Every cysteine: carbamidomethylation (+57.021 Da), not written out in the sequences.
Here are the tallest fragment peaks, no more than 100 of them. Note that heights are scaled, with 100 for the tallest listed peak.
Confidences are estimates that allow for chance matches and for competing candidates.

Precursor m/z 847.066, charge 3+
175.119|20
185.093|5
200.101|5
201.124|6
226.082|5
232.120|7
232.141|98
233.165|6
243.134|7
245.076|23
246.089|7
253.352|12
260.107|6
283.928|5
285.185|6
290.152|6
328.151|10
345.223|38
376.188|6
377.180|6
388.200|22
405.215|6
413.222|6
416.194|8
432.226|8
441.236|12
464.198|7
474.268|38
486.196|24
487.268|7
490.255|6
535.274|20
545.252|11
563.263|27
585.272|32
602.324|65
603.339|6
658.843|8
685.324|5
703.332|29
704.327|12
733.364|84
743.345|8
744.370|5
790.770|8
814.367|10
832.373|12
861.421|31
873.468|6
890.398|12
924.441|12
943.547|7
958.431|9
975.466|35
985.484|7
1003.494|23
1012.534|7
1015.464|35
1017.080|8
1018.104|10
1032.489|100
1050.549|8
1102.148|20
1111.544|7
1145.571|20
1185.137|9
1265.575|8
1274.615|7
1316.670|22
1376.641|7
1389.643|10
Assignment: VGMGAFPTELFDELGNQMQEIGR 0.90
Modified residues: none
Calculated mass: 2538.1883 Da
Intensity explained: 68%
Bonds covered: 16 of 22
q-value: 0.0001
Protein match: Adenylosuccinate synthetase (NEMVEDRAFT_v1g247608, A7SV96)
Protein positions: 289-311
Species: Nematostella vectensis
Order not shown by the fragments: V1-A5, P7-E9
Fragment matches:
- y1, 175.12
- y2, 232.14
- internal-EL, 243.13
- internal-DE, 245.08
- internal-GMG, 246.09
- internal-QM, 260.11
- internal-PTE, 328.15
- y3, 345.22
- internal-LFD, 376.19
- a5, 388.20
- b5, 416.19
- internal-PTEL, 441.24
- y4, 474.27
- b6-H2O, 545.25
- b6, 563.26
- y5, 602.32
- internal-PTELFD, 703.33
- y6, 733.36
- b8-H2O, 743.35
- y7, 861.42
- b9, 890.40
- y8-NH3, 958.43
- y8, 975.47
- b10-H2O, 985.48
- b10, 1003.49
- y9-NH3, 1015.46
- y9, 1032.49
- y10, 1145.57
- b12, 1265.58
- y11, 1274.62
- y12, 1389.64

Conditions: Sampled organism(s): Nematostella vectensis. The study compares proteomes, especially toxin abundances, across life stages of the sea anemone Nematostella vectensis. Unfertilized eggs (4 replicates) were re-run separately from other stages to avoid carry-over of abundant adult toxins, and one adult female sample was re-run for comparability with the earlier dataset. The digesting enzyme was trypsin. Instrument: Q Exactive; fragmentation: HCD.